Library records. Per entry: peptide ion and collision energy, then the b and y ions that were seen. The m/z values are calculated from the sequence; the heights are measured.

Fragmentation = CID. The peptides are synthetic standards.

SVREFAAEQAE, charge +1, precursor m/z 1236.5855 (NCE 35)
890.4366(100) = b8; 1089.5323(39) = b10;
1018.4952(30) = b9; 761.3940(19) = b7;
1050.4851(13) = y9; 690.3569(8) = b6;
472.2514(6) = b4; 619.3198(5) = b5;
1149.5535(5) = y10; 618.2729(2) = y6;
547.2358(1) = y5; 765.3414(1) = y7;
894.3840(1) = y8; 343.2088(1) = b3;
476.1987(1) = y4

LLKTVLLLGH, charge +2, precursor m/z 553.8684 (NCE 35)
440.7844(100) = y8^2; 752.4665(78) = y7;
880.5615(34) = y8; 651.4188(33) = y6;
439.2664(23) = y4; 326.1823(22) = y3;
326.2130(22) = y6^2; 213.0982(20) = y2;
668.4705(19) = b6; 894.6387(18) = b8;
497.3264(17) = y9^2; 781.5546(16) = b7;
951.6601(15) = b9; 456.3181(15) = b4;
355.2704(7) = b3; 227.1754(6) = b2;
555.3865(3) = b5; 156.0768(2) = y1;
993.6455(1) = y9; 476.3337(1) = b9^2;
276.6788(1) = y5^2; 391.2809(1) = b7^2;
552.3504(1) = y5; 278.1969(1) = b5^2

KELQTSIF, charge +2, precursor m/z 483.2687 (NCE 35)
800.4512(100) = b7; 166.0863(34) = y1;
467.2500(13) = y4; 499.2875(12) = b4;
687.3672(12) = b6; 400.7292(8) = b7^2;
600.3351(8) = b5; 279.1703(7) = y2;
371.2289(4) = b3; 366.2024(4) = y3;
595.3086(4) = y5; 708.3926(2) = y6;
344.1872(1) = b6^2; 258.1448(1) = b2;
837.4352(1) = y7

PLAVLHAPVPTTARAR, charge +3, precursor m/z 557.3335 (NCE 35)
316.2000(100) = b6^2; 730.4282(87) = y14^2;
645.3755(76) = y12^2; 588.8334(70) = y11^2;
548.8293(51) = b11^2; 520.3040(50) = y10^2;
484.7854(38) = y9^2; 694.9097(30) = y13^2;
494.3337(21) = b5; 786.9703(20) = y15^2;
381.2496(17) = b4; 282.1812(16) = b3;
631.3926(12) = b6; 386.7249(10) = y7^2;
702.4297(10) = b7; 498.3055(9) = b10^2;
211.1441(8) = b2; 968.5636(8) = y9;
712.9222(8) = b14^2; 449.7791(6) = b9^2;
772.4424(6) = y7; 246.1561(5) = y2;
574.3420(4) = y5; 175.1190(4) = y1;
599.3531(4) = b12^2; 748.4408(3) = b15^2;
675.3896(3) = y6; 400.2449(3) = b8^2;
898.5509(3) = b9; 871.5108(2) = y8;
473.2943(2) = y4; 799.4825(2) = b8;
436.2591(2) = y8^2; 338.1985(1) = y6^2;
237.1508(1) = y4^2; 402.2572(1) = y3;
995.6036(1) = b10; 201.6322(1) = y3^2;
1039.6007(1) = y10; 1096.6514(1) = b11

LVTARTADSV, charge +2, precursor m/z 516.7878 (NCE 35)
820.4159(100) = y8; 213.1598(22) = b2;
713.4304(16) = b7; 458.2484(16) = b9^2;
828.4574(15) = b8; 410.7116(9) = y8^2;
719.3682(8) = y7; 541.3456(7) = b5;
915.4894(6) = b9; 205.1183(6) = y2;
648.3311(6) = y6; 492.2300(5) = y5;
320.1452(4) = y3; 314.2074(4) = b3;
642.3933(2) = b6; 919.4843(1) = y9;
414.7323(1) = b8^2; 385.2445(1) = b4;
460.2458(1) = y9^2; 391.1823(1) = y4;
357.2189(1) = b7^2; 271.1765(1) = b5^2

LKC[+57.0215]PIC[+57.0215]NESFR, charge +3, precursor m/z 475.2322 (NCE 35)
591.7552(100) = y9^2; 409.2194(17) = y3;
652.3049(17) = y5; 655.8026(16) = y10^2;
406.6714(13) = y6^2; 242.1863(11) = b2;
511.7398(9) = y8^2; 386.6959(8) = b6^2;
538.2620(8) = y4; 612.3538(7) = b5;
508.2386(6) = b8^2; 812.3356(6) = y6;
402.2169(5) = b3; 499.2697(3) = b4;
322.1874(3) = y2; 443.7173(2) = b7^2;
306.6805(2) = b5^2; 463.2134(2) = y7^2;
326.6561(2) = y5^2; 772.3844(2) = b6;
625.2888(1) = b10^2; 175.1190(1) = y1;
551.7546(1) = b9^2; 250.1385(1) = b4^2;
886.4274(1) = b7; 925.4196(1) = y7;
1022.4724(1) = y8; 205.1133(1) = y3^2;
1102.5020(1) = b9

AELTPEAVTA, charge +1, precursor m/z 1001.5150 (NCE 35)
811.4196(100) = b8; 587.3035(58) = y6;
912.4673(43) = b9; 712.3512(19) = b7;
688.3512(9) = y7; 641.3141(4) = b6;
801.4352(4) = y8; 415.2187(2) = b4;
512.2715(1) = b5; 314.1711(1) = b3;
361.2082(1) = y4; 490.2508(1) = y5;
930.4778(1) = y9

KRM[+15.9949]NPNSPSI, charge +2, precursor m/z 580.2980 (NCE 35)
316.1867(100) = y3; 514.7507(64) = b9^2;
844.4094(59) = b7; 546.2817(37) = b4;
757.3774(33) = b6; 614.3144(31) = y6;
403.2187(25) = y4; 471.2347(24) = b8^2;
422.7083(18) = b7^2; 1031.4939(13) = y9;
219.1339(13) = y2; 432.2387(7) = b3;
285.2033(7) = b2; 728.3574(6) = y7;
875.3928(6) = y8; 516.2505(4) = y9^2;
643.3344(4) = b5; 517.2617(4) = y5;
379.1923(2) = b6^2; 322.1709(1) = b5^2;
941.4622(1) = b8; 1028.4941(1) = b9

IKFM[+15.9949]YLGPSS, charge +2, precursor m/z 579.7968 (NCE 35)
812.4375(100) = b6; 347.1561(51) = y4;
527.2755(48) = b9^2; 917.4073(42) = y8;
869.4590(35) = b7; 623.3035(34) = y6;
536.2901(28) = b4; 699.3535(25) = b5;
460.2402(22) = y5; 242.1863(21) = b2;
290.1347(17) = y3; 483.7595(8) = b8^2;
1045.5023(3) = y9; 770.3389(3) = y7;
389.2547(3) = b3; 1053.5438(3) = b9;
193.0819(1) = y2; 435.2331(1) = b7^2;
523.2548(1) = y9^2; 966.5117(1) = b8;
350.1804(1) = b5^2

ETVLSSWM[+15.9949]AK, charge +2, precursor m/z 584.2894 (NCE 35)
725.3287(100) = y6; 638.2966(47) = y5;
838.4128(30) = y7; 551.2646(19) = y4;
937.4811(11) = y8; 443.2500(10) = b4;
330.1660(9) = b3; 365.1853(8) = y3;
469.2442(7) = y8^2; 419.7100(5) = y7^2;
530.2820(4) = b5; 231.0975(3) = b2;
218.1499(2) = y2; 1021.4659(2) = b9;
803.3934(1) = b7; 950.4288(1) = b8;
519.7681(1) = y9^2; 617.3141(1) = b6;
1038.5288(1) = y9; 363.1680(1) = y6^2

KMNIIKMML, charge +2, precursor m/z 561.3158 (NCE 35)
495.7685(100) = b8^2; 430.2483(52) = b7^2;
600.3538(41) = b5; 487.2697(35) = b4;
862.4889(34) = y7; 522.2778(32) = y4;
993.5294(31) = y8; 728.4487(28) = b6;
859.4893(27) = b7; 635.3619(26) = y5;
263.1424(26) = y2; 394.1829(11) = y3;
748.4460(11) = y6; 990.5297(10) = b8;
260.1427(9) = b2; 374.1856(7) = b3;
497.2683(4) = y8^2; 244.1385(1) = b4^2;
318.1846(1) = y5^2

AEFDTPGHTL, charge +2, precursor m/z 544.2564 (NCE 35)
524.2827(100) = y5; 887.4258(78) = y8;
444.2165(64) = y8^2; 564.2300(52) = b5;
201.0870(49) = b2; 625.3304(35) = y6;
740.3574(33) = y7; 463.1823(19) = b4;
478.7090(17) = b9^2; 348.1554(11) = b3;
427.2299(4) = y4; 855.3632(4) = b8;
508.7378(3) = y9^2; 233.1496(3) = y2;
956.4108(2) = b9; 370.2085(2) = y3;
661.2828(1) = b6; 428.1852(1) = b8^2;
313.1689(1) = y6^2; 718.3043(1) = b7;
262.6450(1) = y5^2; 1016.4683(1) = y9

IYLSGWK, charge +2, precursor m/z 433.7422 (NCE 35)
590.3297(100) = y5; 277.1547(37) = b2;
477.2456(20) = y4; 477.2708(20) = b4;
753.3930(17) = y6; 390.2136(10) = y3;
390.2387(10) = b3; 720.3715(1) = b6;
377.2001(1) = y6^2; 147.1128(1) = y1;
295.6685(1) = y5^2; 333.1921(1) = y2;
534.2922(1) = b5